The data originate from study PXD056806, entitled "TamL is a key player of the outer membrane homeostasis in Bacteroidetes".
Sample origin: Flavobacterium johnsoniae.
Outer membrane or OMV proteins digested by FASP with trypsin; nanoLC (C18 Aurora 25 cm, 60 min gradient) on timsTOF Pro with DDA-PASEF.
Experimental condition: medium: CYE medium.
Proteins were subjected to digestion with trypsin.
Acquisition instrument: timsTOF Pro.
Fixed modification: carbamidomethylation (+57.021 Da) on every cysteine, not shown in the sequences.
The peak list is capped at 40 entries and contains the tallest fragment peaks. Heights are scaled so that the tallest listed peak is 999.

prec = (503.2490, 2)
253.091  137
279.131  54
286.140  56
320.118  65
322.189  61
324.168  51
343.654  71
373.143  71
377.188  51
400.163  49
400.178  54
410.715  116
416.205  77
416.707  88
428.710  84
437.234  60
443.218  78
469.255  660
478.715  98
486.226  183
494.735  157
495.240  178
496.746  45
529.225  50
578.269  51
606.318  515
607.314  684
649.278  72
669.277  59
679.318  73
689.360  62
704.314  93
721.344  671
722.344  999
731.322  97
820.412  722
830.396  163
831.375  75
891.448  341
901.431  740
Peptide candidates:
* NAVDHFFR [0.99]
Mods: none
Formula: C46H64N14O12
Precursor error: +0.6 ppm
Explained intensity: 47%
Bonds covered: 7 of 7
Neutral mass: 1004.483 Da
Fragment annotation:
322.19: y2
469.26: y3
606.32: y4
721.34: y5
820.41: y6
410.72: y6++
891.45: y7
400.18: b4
831.38: b7
704.31: y5-NH3
494.74: precursor-NH3++
286.14: AVD internal
400.16: DHF internal
495.24: precursor-NH3++ iso1